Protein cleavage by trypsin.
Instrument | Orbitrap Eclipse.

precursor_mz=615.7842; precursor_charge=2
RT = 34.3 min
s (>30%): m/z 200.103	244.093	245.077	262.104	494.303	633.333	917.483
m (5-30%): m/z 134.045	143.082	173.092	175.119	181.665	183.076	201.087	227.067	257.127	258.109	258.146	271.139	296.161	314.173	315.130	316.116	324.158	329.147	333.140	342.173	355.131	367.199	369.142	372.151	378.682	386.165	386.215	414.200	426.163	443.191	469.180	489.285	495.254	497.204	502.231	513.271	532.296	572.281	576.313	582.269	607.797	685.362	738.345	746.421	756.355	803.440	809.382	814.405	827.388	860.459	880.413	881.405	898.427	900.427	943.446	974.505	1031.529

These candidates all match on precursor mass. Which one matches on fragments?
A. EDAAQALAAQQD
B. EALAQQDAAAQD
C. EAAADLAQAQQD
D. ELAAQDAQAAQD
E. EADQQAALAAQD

EALAQQDAAAQD, choice B. For the b and y ions, the match counts are 4 for A, 9 for B, 3 for C, 7 for D and 7 for E.

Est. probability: 99%
Interpreted peaks: y1 134.045, y2 262.104, y3 333.140, b2 201.087, b3 314.173, b5 513.271, b7 756.355, b8 827.388, b9 898.427, y2-H2O 244.093, y2-NH3 245.077, y3-H2O 315.130, y3-NH3 316.116, y4-H2O 386.165, b2-H2O 183.076, b3-H2O 296.161, b4-H2O 367.199, b5-H2O 495.254, b7-H2O 738.345, b8-H2O 809.382, b9-H2O 880.413, b9-NH3 881.405, a2 173.092, internal DAA 258.109, internal AAQ 271.139, internal DAAA 329.147, internal QQD 372.151, internal AQQD 443.191